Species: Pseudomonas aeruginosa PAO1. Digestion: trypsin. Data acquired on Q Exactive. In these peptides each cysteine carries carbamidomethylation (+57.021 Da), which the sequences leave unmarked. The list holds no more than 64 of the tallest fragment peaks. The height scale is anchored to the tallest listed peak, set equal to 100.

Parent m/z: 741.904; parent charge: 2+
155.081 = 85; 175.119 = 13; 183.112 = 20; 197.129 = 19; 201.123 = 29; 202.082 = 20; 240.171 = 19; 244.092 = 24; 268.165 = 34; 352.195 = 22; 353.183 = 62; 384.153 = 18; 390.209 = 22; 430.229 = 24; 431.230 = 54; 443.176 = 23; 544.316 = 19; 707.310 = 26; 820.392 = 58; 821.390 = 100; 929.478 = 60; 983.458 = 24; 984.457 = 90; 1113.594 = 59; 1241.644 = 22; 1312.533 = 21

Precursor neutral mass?
M = (m/z − 1.00728) × 2 = 1481.793 Da.

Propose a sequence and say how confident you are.
QLQALQEQLQQR
Assignment confidence: 99%
Not ruled out: none found

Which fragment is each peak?
y1	175.119
b3-H2O	352.195
b3-NH3	353.183
y3	431.230
y4	544.316
y7	929.478
y9	1113.594
y10	1241.644

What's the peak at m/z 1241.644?
The peak at m/z 1241.644 is assigned to y10, which represents the last 10 residues (QALQEQLQQR), charge 1+.

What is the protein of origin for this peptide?
FimV N-terminal domain-containing protein (PA3340, Q9HYQ5), residues 298 to 309.

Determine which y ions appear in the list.
y1, y3, y4, y7, y9 and y10.